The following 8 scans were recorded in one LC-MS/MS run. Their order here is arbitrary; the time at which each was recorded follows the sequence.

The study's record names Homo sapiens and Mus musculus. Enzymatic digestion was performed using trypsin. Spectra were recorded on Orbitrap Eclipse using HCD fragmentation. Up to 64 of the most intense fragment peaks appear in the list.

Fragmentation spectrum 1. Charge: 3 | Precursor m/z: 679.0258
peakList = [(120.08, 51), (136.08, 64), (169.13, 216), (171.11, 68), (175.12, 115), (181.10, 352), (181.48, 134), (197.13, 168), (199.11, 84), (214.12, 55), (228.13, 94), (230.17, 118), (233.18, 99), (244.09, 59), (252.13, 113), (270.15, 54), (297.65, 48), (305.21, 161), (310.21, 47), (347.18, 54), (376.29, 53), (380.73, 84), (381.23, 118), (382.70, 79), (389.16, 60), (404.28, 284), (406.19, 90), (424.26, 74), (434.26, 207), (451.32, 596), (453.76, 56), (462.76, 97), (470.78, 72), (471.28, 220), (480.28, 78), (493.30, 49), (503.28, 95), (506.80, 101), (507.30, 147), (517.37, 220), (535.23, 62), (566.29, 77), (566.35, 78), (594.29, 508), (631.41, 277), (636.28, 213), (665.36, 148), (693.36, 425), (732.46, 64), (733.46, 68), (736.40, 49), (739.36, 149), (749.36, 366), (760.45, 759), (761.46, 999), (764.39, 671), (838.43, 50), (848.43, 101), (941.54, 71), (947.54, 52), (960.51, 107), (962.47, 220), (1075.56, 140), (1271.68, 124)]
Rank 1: (+304.21)-EC(+57.02)VAPVLNVLTEC(+57.02)AR (almost certain, 99%)
Fragment matches: y1 at 175.12, whole tag at 305.21, int(PVL) at 310.21, y3-NH3 at 389.16, y3 at 406.19, int(PVLN) at 424.26, b1 at 434.26, y4 at 535.23, a2 at 566.29, b2 at 594.29, y5 at 636.28, a3 at 665.36, b3 at 693.36, a4 at 736.40, y6 at 749.36, b4 at 764.39, y7 at 848.43, b6 at 960.51, y8 at 962.47, y9 at 1075.56, y11 at 1271.68
tR = 136.1 min

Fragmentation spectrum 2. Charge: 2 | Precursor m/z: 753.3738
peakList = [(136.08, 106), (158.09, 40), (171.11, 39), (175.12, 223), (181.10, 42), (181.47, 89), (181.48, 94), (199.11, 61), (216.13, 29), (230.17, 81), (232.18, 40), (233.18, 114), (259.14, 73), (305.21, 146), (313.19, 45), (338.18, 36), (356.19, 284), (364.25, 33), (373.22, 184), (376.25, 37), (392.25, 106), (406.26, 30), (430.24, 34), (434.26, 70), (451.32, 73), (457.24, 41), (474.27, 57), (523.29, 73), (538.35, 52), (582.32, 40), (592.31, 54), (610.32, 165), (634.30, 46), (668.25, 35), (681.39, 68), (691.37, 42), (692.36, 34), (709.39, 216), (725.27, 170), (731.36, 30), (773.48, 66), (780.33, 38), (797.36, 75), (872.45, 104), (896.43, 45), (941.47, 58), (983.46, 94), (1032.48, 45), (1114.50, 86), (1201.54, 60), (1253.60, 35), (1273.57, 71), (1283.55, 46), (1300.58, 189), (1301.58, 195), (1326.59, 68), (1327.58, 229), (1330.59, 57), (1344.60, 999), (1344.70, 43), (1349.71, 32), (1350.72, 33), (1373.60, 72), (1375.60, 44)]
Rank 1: (+304.21)-SMSVYC(+57.02)TPTR (almost certain, 99%)
Fragment matches: imm. Y at 136.08, y1-NH3 at 158.09, y1 at 175.12, y2-NH3 at 259.14, whole tag at 305.21, y3-NH3 at 356.19, a1 at 364.25, y3 at 373.22, b1 at 392.25, y4-NH3 at 457.24, y4 at 474.27, b2 at 523.29, a3 at 582.32, b3-H2O at 592.31, b3 at 610.32, y5 at 634.30, a4 at 681.39, b4-H2O at 691.37, b4 at 709.39, y6-NH3 at 780.33, y6 at 797.36, b5 at 872.45, y7 at 896.43, y8 at 983.46, b6 at 1032.48, y9 at 1114.50
tR = 74.1 min

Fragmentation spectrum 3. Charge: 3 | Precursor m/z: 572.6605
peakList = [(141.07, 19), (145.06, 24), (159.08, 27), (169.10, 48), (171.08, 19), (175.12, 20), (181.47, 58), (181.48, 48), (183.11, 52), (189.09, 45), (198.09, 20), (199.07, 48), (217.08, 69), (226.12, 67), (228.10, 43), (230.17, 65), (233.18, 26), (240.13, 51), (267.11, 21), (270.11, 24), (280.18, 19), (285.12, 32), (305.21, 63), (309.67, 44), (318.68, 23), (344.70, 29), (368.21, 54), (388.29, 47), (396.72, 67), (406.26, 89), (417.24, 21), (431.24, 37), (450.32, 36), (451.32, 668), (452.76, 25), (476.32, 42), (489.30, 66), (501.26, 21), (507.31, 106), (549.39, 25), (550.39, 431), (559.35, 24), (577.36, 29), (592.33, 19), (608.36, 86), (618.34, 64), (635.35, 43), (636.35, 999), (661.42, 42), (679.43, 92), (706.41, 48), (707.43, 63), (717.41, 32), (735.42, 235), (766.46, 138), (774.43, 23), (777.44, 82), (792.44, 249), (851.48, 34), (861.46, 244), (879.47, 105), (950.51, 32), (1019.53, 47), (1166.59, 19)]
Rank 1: (+304.21)-TTEVGSASEVK(+304.21) (almost certain, 99%)
Fragment matches: int(SA-H2O) at 141.07, int(GS) at 145.06, int(SA) at 159.08, int(SE-CO) at 189.09, int(SE-H2O) at 199.07, int(SE) at 217.08, whole tag at 305.21, b1 at 406.26, y1 at 451.32, b2-H2O at 489.30, b2 at 507.31, y2 at 550.39, a3 at 608.36, b3-H2O at 618.34, b3 at 636.35, y3-H2O at 661.42, y3 at 679.43, a4 at 707.43, b4-H2O at 717.41, b4 at 735.42, y4 at 766.46, b5-H2O at 774.43, b5 at 792.44, a6 at 851.48, b6-H2O at 861.46, b6 at 879.47, b7 at 950.51, b8-H2O at 1019.53, b9 at 1166.59
tR = 74.2 min

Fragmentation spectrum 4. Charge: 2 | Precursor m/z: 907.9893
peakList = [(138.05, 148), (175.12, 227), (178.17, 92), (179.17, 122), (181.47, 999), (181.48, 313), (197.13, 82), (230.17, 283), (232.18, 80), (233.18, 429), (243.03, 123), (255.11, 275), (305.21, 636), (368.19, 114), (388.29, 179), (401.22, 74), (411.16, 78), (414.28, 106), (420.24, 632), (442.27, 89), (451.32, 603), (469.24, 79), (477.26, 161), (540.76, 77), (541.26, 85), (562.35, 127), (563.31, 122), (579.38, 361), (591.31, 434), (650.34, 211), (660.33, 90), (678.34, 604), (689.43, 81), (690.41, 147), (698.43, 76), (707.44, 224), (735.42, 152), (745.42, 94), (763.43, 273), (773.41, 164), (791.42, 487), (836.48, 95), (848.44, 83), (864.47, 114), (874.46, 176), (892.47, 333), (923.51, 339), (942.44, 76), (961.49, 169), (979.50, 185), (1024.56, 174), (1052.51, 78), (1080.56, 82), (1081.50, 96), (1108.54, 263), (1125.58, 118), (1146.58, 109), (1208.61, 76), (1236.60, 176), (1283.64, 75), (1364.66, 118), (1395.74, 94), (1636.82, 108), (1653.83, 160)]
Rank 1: (+304.21)-DGNSLTSEQQK(+304.21) (almost certain, 99%)
Fragment matches: whole tag at 305.21, b1 at 420.24, y1 at 451.32, b2 at 477.26, y2-NH3 at 562.35, a3 at 563.31, y2 at 579.38, b3 at 591.31, a4 at 650.34, b4-H2O at 660.33, b4 at 678.34, y3-H2O at 689.43, y3-NH3 at 690.41, y3 at 707.44, a5 at 763.43, b5-H2O at 773.41, b5 at 791.42, y4 at 836.48, a6 at 864.47, b6-H2O at 874.46, b6 at 892.47, y5 at 923.51, b7-H2O at 961.49, b7 at 979.50, y6 at 1024.56, a8 at 1080.56, b8 at 1108.54, a9 at 1208.61, b9 at 1236.60, b10 at 1364.66, y10 at 1395.74
tR = 65.0 min

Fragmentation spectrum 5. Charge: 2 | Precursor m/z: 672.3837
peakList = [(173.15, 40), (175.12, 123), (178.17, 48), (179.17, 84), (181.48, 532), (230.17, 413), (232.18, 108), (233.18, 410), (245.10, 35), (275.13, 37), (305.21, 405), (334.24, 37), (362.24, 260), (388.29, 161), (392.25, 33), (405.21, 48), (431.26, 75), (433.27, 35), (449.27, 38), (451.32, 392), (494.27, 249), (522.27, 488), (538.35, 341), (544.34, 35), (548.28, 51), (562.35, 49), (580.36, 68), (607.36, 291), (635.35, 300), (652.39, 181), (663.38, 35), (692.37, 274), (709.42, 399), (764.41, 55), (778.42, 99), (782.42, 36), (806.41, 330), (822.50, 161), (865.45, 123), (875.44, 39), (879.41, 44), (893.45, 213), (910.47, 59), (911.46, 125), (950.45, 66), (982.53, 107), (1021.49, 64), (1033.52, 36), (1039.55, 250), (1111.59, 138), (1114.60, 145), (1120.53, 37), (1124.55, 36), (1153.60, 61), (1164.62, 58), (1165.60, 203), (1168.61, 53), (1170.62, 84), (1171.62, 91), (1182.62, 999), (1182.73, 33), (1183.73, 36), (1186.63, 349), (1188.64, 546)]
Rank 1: (+304.21)-GC(+57.02)LGNSK(+304.21) (almost certain, 99%)
Fragment matches: whole tag at 305.21, a1 at 334.24, b1 at 362.24, y1 at 451.32, a2 at 494.27, b2 at 522.27, y2 at 538.35, a3 at 607.36, b3 at 635.35, y3 at 652.39, precursor-H2O^2 at 663.38, b4 at 692.37, y4 at 709.42, a5 at 778.42, b5 at 806.41, y5 at 822.50, a6 at 865.45, b6-H2O at 875.44, b6 at 893.45, y6 at 982.53
tR = 63.8 min

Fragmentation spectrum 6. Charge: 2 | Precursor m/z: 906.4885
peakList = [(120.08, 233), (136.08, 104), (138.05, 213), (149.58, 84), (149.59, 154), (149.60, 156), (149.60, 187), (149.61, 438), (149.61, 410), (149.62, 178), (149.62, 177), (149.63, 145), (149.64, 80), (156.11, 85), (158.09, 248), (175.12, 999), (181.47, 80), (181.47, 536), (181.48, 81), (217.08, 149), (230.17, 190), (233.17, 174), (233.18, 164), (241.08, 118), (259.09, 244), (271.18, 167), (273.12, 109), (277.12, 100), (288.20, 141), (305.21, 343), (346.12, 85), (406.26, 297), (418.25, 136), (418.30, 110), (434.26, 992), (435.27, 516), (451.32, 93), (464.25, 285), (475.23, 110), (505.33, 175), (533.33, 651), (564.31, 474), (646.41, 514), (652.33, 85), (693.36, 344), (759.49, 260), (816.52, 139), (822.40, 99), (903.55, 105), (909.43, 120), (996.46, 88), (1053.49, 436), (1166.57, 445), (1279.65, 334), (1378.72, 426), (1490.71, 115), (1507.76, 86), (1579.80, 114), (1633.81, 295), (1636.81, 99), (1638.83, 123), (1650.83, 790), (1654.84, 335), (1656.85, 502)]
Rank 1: (+304.21)-EVILGSSEEEFIR (almost certain, 99%)
Fragment matches: imm. F at 120.08, y1-NH3 at 158.09, y1 at 175.12, int(SE) at 217.08, int(EE-H2O) at 241.08, int(EE) at 259.09, y2-NH3 at 271.18, int(EF) at 277.12, y2 at 288.20, whole tag at 305.21, int(SEE) at 346.12, a1 at 406.26, y3-NH3 at 418.25, b1 at 434.26, y3 at 435.27, a2 at 505.33, b2 at 533.33, y4 at 564.31, b3 at 646.41, y5 at 693.36, b4 at 759.49, b5 at 816.52, y6 at 822.40, b6 at 903.55, y7 at 909.43, y8 at 996.46, y9 at 1053.49, y10 at 1166.57, y11 at 1279.65, y12 at 1378.72
tR = 115.7 min

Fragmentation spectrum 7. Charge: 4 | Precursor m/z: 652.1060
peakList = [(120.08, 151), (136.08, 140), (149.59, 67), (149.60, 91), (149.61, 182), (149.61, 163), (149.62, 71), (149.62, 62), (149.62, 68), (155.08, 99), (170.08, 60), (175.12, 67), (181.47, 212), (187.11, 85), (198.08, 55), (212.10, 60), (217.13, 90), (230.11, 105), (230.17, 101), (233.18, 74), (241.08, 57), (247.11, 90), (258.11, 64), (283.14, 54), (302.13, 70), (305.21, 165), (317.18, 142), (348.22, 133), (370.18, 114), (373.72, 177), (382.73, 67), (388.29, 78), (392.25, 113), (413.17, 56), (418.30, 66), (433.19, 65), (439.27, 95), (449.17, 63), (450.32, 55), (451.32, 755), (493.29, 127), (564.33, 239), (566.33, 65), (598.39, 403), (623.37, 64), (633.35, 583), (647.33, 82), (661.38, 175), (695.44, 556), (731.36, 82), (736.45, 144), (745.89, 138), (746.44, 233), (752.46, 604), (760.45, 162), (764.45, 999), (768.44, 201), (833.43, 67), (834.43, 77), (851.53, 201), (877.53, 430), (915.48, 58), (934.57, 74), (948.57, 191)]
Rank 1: (+304.21)-STASLLATQESDVM(+15.99)VGPFK(+304.21) (almost certain, 99%)
Fragment matches: imm. F at 120.08, int(GP) at 155.08, int(TQ-H2O) at 212.10, int(TQ) at 230.11, int(VM(+15.99)) at 247.11, int(QE) at 258.11, int(SDV) at 302.13, whole tag at 305.21, y3^2 at 348.22, b1 at 392.25, int(SDVM(+15.99)) at 449.17, y1 at 451.32, b2 at 493.29, b3 at 564.33, y2 at 598.39, b4-H2O at 633.35, y3 at 695.44, a5 at 736.45, b5-H2O at 746.44, y4 at 752.46, b5 at 764.45, y5 at 851.53, b6 at 877.53, y6-CH4SO at 934.57, b7 at 948.57
tR = 128.6 min

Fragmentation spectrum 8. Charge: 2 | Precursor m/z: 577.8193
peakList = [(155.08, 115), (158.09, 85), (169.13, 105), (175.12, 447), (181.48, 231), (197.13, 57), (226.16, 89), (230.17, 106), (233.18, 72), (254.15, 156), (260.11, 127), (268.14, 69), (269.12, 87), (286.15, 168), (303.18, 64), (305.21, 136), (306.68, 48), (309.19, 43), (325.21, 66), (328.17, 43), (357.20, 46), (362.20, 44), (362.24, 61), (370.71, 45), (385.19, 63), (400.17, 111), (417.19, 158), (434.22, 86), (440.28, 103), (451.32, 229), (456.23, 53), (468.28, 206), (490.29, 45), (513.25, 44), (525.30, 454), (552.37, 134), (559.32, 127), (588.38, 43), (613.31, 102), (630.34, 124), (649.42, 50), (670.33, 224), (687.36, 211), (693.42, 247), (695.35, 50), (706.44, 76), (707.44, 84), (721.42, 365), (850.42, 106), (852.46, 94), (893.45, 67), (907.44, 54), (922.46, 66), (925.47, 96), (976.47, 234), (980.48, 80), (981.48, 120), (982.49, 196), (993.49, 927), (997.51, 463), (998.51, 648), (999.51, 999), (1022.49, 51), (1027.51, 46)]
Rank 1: (+304.21)-YGPVMQR (almost certain, 99%)
Fragment matches: y1-NH3 at 158.09, y1 at 175.12, int(GPV) at 254.15, y2-NH3 at 286.15, y2 at 303.18, whole tag at 305.21, int(PVM) at 328.17, int(GPVM) at 385.19, y3-NH3 at 417.19, y3 at 434.22, a1 at 440.28, int(PVMQ) at 456.23, b1 at 468.28, b2 at 525.30, y5-NH3 at 613.31, y5 at 630.34, y6-NH3 at 670.33, y6 at 687.36, a4 at 693.42, b4 at 721.42, b5 at 852.46
tR = 69.0 min